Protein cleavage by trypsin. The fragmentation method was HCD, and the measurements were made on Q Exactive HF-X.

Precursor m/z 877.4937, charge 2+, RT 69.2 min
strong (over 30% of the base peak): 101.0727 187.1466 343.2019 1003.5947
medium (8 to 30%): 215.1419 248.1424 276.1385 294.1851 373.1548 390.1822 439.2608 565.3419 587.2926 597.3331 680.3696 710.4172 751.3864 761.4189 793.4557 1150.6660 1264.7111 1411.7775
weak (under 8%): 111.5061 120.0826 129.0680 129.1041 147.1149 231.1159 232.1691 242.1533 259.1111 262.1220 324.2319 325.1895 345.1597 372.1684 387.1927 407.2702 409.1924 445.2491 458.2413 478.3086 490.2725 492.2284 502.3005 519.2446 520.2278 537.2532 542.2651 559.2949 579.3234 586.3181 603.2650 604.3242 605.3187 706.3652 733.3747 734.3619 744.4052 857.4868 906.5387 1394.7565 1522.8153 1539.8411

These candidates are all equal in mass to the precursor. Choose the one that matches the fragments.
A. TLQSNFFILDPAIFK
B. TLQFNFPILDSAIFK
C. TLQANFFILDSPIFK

Option B.

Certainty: 99%
What each peak is: 147.11 is y1+, 294.19 is y2+, 407.27 is y3+, 478.31 is y4+, 565.34 is y5+, 680.37 is y6+, 793.46 is y7+, 906.54 is y8+, 1003.59 is y9+, 502.30 is y9++, 1150.67 is y10+, 1264.71 is y11+, 1411.78 is y12+, 1539.84 is y13+, 215.14 is b2+, 343.20 is b3+, 490.27 is b4+, 751.39 is b6+, 129.10 is y1-H2O+, 1394.76 is y12-NH3+, 1522.82 is y13-NH3+, 761.42 is y13-H2O++, 325.19 is b3-H2O+, 587.29 is b5-NH3+, 733.37 is b6-H2O+, 734.36 is b6-NH3+, 187.15 is a2+, 242.15 is internal LQ, 248.14 is internal QF-CO, 262.12 is internal FN, 276.14 is internal QF, 324.23 is internal PIL, 387.19 is internal LDSA, 390.18 is internal QFN, 409.19 is internal FNF, 439.26 is internal PILD, 537.25 is internal QFNF, 597.33 is internal PILDSA, 101.07 is immonium Q, 120.08 is immonium F